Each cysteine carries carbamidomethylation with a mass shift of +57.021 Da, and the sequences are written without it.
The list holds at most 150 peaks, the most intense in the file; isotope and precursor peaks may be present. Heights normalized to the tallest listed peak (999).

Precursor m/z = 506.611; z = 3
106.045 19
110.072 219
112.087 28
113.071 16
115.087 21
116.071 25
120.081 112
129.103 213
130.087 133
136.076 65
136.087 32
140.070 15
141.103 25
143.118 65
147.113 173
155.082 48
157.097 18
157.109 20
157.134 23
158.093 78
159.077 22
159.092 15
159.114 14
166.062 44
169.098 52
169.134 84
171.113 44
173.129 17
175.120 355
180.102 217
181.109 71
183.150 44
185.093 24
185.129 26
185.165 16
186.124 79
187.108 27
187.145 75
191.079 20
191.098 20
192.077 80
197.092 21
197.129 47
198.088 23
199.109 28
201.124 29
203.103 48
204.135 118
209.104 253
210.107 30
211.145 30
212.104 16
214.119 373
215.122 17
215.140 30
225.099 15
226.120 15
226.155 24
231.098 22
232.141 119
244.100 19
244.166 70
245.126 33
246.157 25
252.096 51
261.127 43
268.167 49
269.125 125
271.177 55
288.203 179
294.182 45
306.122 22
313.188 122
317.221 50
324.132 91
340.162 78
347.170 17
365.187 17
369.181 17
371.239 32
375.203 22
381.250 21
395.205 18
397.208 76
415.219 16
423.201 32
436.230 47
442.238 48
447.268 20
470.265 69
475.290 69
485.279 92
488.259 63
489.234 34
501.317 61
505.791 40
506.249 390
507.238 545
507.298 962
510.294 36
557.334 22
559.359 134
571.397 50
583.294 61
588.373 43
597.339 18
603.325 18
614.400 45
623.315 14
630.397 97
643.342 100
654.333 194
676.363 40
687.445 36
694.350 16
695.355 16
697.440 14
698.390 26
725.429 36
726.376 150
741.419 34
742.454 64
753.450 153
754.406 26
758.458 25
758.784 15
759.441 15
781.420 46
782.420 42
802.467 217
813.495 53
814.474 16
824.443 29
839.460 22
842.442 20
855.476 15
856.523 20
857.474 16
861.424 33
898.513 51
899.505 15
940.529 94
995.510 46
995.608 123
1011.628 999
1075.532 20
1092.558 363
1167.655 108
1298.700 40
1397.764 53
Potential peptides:
  VNVIPGNAVAHVDGR, 0.99
Modified residues: none
Monoisotopic mass: 1516.8110 Da
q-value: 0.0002
Protein match: Succinyl-diaminopimelate desuccinylase (dapE1, A0ABY3YV65)
Organism: Streptomyces rimosus
Observed mass: 1516.811 Da
Residues the ladder does not order: V1-N2, G6-N7, A8-V9, H11-V12
Peak identities:
175.120 → y1
232.141 → y2
347.170 → y3
583.294 → y5
654.333 → y6
824.443 → y8
995.510 → y10
1092.558 → y11
603.325 → y12^2
214.119 → b2
313.188 → b3
157.109 → y1-H2O
158.093 → y1-NH3
1075.532 → y11-NH3
197.092 → b2-NH3
186.124 → a2
268.167 → internal-IPG
269.125 → internal-PGN
340.162 → internal-PGNA
423.201 → internal-AHVD
110.072 → imm(H)
112.087 → imm(R-NH3)
215.122 → b2+i

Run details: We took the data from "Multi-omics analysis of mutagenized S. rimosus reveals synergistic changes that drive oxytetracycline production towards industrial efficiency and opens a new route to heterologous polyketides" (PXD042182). Sample source (organism): Streptomyces rimosus subsp. rimosus. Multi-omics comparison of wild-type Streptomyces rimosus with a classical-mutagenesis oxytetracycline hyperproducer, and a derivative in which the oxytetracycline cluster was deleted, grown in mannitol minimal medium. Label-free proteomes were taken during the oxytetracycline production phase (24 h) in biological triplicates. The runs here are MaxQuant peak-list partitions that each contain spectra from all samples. Digestion was done with trypsin. Acquisition instrument: Q Exactive HF. These are deconvoluted peaks, so an ion of higher charge, the precursor included, can appear at its 1+ m/z.